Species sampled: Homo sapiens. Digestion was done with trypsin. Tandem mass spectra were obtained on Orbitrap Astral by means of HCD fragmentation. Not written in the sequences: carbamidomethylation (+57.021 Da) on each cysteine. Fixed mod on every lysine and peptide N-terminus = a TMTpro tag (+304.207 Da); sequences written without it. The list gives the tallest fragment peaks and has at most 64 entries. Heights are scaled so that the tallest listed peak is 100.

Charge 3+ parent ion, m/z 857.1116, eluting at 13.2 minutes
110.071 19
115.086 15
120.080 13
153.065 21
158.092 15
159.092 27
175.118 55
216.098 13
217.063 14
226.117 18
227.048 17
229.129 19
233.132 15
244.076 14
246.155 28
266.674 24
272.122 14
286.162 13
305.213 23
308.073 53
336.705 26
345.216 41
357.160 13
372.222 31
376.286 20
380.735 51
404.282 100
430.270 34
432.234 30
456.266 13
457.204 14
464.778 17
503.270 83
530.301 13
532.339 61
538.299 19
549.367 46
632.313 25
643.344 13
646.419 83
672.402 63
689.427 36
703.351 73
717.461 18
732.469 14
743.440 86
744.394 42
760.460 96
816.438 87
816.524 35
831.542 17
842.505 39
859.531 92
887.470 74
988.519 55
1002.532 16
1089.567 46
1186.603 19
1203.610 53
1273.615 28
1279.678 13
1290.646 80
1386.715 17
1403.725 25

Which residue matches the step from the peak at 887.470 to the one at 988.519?
Gap of 101.049 observed, consistent with residue mass 101.048 for threonine (T).

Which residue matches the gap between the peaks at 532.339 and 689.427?
Subtraction gives 157.088, which matches the residue mass of arginine (R) with citrullination (157.085).

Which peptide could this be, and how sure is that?
VQR(cit)AVCM(ox)LSNTTAIAEAWAR, 0.90

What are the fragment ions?
158.092 → y1-NH3
159.092 → imm. W
175.118 → y1
216.098 → NT internal
229.129 → y2-NH3
246.155 → y2
272.122 → AEA internal
305.213 → tag ion
308.073 → CM(ox) internal
336.705 → b3-NH3++
345.216 → b3++
372.222 → b4-NH3++
376.286 → a1
380.735 → b4++
404.282 → b1
430.270 → b5++
432.234 → y3
503.270 → y4
532.339 → b2
632.313 → y5
672.402 → b3-NH3
689.427 → b3
703.351 → y6
732.469 → a4
743.440 → b4-NH3
760.460 → b4
816.438 → y7
842.505 → b5-NH3
859.531 → b5
887.470 → y8
988.519 → y9
1002.532 → b6-NH3
1089.567 → y10
1203.610 → y11
1273.615 → y12-NH3
1279.678 → b8
1290.646 → y12
1403.725 → y13

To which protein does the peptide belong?
Tubulin alpha-1A chain (TUBA1A, Q71U36), residues 371 to 390 (other genes whose proteins hold it: 5).

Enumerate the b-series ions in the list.
b1, b2, b3, b4, b5 and b8.

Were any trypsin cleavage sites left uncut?
None were missed.

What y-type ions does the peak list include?
y1, y2, y3, y4, y5, y6, y7, y8, y9, y10, y11, y12 and y13.